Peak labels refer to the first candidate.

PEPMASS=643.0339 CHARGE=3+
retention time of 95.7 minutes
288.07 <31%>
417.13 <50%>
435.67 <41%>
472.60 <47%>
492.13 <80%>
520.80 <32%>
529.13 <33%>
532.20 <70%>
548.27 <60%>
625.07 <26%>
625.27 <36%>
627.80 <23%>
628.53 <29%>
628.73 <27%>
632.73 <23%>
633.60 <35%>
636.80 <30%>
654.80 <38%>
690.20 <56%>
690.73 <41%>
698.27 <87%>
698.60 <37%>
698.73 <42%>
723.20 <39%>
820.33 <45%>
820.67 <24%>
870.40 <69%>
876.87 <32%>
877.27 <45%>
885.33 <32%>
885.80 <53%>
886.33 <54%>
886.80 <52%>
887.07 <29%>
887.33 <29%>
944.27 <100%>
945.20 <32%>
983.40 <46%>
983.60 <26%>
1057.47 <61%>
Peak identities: 288.07 = y2, 417.13 = y3, 532.20 = y4, 944.27 = y7, 472.60 = y7²⁺, 1057.47 = y8, 529.13 = y8²⁺, 870.40 = b5, 983.40 = b6, 492.13 = b6²⁺, 520.80 = b7²⁺, 698.27 = b9²⁺, 820.33 = b11²⁺, 877.27 = b12²⁺, 632.73 = b8-H2O²⁺, 945.20 = y7 isotope
Sequence: [TMTpro]-TLFGFLGK[Glutaryl]IDELR
Match confidence: 0.90
Could also be: nothing close
Theoretical neutral mass: 1926.0787 Da; Species: Homo sapiens; Observed mass: 1926.080 Da; Stretches of unproven order: T1-F5, K8-I9

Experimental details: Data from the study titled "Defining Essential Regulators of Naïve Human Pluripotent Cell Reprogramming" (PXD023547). organism=Homo sapiens. Experimental condition: material: pluripotent stem cell chromatin; extract: anti-PCGF3+5 chromatin immunoprecipitation (RIME). Protein digestion was performed with trypsin. Setup: Orbitrap Fusion Lumos, CID. Fragments were measured at unit resolution, so match them within 0.5 m/z.